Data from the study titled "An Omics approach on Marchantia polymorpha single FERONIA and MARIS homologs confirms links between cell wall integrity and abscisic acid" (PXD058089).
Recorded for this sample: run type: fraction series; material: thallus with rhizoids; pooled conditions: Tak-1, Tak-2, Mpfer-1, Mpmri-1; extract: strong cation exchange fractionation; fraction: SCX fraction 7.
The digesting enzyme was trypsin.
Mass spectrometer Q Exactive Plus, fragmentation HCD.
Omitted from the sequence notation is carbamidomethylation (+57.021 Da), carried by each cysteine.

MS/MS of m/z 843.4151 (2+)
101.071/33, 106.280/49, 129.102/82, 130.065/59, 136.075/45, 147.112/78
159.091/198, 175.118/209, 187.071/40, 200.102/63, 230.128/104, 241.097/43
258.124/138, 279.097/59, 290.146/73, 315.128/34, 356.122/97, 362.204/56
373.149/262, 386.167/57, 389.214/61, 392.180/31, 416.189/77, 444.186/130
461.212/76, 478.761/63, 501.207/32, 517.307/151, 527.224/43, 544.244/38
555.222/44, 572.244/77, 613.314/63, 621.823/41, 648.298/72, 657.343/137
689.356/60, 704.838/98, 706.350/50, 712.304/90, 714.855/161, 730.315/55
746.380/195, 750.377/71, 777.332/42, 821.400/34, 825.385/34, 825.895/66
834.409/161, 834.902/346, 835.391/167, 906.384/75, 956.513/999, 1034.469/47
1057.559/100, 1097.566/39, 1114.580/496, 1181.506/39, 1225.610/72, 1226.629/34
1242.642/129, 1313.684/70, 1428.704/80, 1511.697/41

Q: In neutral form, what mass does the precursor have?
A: 1684.816 Da = 2 × (m/z − 1.00728).

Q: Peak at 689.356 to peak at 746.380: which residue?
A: With a residue mass of 57.021, glycine (G) matches the gap of 57.024.

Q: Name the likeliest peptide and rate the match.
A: WADAQGTPLGGDKVDR
Chance of being right: 99%

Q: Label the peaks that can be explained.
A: imm Q = 101.071; imm W = 159.091; y1+ = 175.118; internal AD = 187.071; internal AQ = 200.102; a2+ = 230.128; b2+ = 258.124; y2+ = 290.146; internal DAQ = 315.128; b3+ = 373.149; internal ADAQ = 386.167; y3+ = 389.214; a4+ = 416.189; b4+ = 444.186; y9++ = 478.761; y4+ = 517.307; b5-NH3+ = 555.222; b5+ = 572.244; y12-NH3++ = 613.314; y12++ = 621.823; y13++ = 657.343; y6+ = 689.356; y14-NH3++ = 706.350; b7-H2O+ = 712.304; y14++ = 714.855; b7+ = 730.315; y7+ = 746.380; y15++ = 750.377; precursor-H2O++ = 834.409; precursor-NH3++ = 834.902; y9+ = 956.513; y10+ = 1057.559; y11-NH3+ = 1097.566; y11+ = 1114.580; y12-NH3+ = 1225.610; y12+ = 1242.642; y13+ = 1313.684; y14+ = 1428.704; b15+ = 1511.697
Likely interfering peptide: YDLNFKEEGNDGSAK, 2+, precursor 843.88. Ions: y1+ = 147.112; b2+ = 279.097; y4+ = 362.204; b3+ = 392.180; y7+ = 648.298; y8+ = 777.332; y10+ = 1034.469